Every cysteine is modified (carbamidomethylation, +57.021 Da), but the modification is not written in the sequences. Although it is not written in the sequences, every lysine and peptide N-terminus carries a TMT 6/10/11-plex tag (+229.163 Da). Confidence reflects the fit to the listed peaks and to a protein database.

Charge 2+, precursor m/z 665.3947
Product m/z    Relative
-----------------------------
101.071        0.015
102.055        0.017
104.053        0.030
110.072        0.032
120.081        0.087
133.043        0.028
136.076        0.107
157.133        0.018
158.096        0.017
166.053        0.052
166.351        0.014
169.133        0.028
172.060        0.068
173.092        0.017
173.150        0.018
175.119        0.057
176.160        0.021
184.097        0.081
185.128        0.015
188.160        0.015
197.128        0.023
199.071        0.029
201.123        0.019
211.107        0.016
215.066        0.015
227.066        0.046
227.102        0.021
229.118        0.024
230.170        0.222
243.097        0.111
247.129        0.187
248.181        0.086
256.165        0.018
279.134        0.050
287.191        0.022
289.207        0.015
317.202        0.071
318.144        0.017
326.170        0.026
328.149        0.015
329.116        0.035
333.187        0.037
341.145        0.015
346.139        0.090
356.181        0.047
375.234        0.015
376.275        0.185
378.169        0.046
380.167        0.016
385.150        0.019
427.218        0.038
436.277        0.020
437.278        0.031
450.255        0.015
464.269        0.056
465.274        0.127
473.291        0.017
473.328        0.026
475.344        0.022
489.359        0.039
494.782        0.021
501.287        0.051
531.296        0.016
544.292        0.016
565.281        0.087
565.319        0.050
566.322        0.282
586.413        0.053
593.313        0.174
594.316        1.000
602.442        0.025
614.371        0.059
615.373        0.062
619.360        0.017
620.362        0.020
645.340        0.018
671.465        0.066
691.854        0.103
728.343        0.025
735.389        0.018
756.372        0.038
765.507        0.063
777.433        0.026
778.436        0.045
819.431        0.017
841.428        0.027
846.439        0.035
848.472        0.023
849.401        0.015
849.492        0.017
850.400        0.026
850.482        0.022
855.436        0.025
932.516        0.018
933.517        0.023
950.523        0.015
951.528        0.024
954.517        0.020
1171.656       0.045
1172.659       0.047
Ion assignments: 376.275: y_1 | 489.359: y_2 | 602.442: y_3 | 765.507: y_4 | 287.191: b_1 | 450.255: b_2 | 565.281: b_3 | 728.343: b_4 | 841.428: b_5 | 954.517: b_6 | 136.076: Y immonium | 230.170: intact tag
Rank 1: GYDYLLK
Chance of being right: 90%
Runners-up: -
Modifications: only the fixed ones | Calculated mass: 1328.7746 Da | Precursor error: +0.2 ppm | Precursor neutral mass: 1328.775 Da | Order not fixed by the main ion series: none

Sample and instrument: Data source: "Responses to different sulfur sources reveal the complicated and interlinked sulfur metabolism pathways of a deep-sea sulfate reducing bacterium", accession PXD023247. The sample under study is from Oceanidesulfovibrio marinus. Conditions of this sample: run type: fraction series; strain: CS1; material: cells. The enzyme used for digestion was trypsin. MS instrument: Q Exactive Plus | fragmentation: HCD.